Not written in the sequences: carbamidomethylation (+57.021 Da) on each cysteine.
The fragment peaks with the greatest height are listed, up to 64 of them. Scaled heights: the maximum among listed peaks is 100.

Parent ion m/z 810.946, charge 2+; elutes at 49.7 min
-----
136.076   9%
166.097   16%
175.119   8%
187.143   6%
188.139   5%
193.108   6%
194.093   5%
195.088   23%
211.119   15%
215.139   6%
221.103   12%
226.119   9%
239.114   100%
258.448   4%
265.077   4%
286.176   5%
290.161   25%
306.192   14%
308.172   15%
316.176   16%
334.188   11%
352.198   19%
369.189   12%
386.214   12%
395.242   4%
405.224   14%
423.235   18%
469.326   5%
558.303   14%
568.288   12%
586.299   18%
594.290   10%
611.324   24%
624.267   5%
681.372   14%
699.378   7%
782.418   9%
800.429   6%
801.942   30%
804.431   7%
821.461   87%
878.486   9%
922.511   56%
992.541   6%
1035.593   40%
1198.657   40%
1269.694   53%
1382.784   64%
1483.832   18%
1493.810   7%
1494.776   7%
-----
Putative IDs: {"HTIAYLTPLPQPNR": 0.99}
PTMs: none
Theoretical neutral mass: 1619.8784 Da
Matched intensity: 81%
Bond coverage: 10 of 13
Protein match: Microsomal glutathione S-transferase 1 (MGST1, P10620)
Position in protein: 117-130
Organism: Homo sapiens
Precursor neutral mass: 1619.877 Da
Residues whose order the peaks leave open: P8-L9, P10-Q11, P12-N13
Matched peaks:
136.076	immonium Y
175.119	y1
187.143	internal-TI-CO
211.119	a2
215.139	internal-TI
221.103	b2-H2O
226.119	internal-PQ
239.114	b2
286.176	internal-TIA
334.188	b3-H2O
352.198	b3
369.189	y3-NH3
386.214	y3
395.242	a4
405.224	b4-H2O
423.235	b4
558.303	a5
568.288	b5-H2O
586.299	b5
611.324	y5
681.372	b6-H2O
699.378	b6
782.418	b7-H2O
800.429	b7
801.942	precursor-H2O 2+
804.431	y7-NH3
821.461	y7
922.511	y8
1035.593	y9
1198.657	y10
1269.694	y11
1382.784	y12
1483.832	y13

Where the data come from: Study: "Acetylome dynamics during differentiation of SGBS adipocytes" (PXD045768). This one is from Homo sapiens. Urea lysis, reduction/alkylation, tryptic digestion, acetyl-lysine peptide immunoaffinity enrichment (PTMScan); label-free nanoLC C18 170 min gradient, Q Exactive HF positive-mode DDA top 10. The sample: strain: SGBS; material: differentiating adipocytes (cells); treatment: adipogenic differentiation; extract: acetyl-lysine immunoaffinity enriched peptides. Cleavage enzyme: trypsin. The mass spectrometer used for acquisition was Q Exactive HF.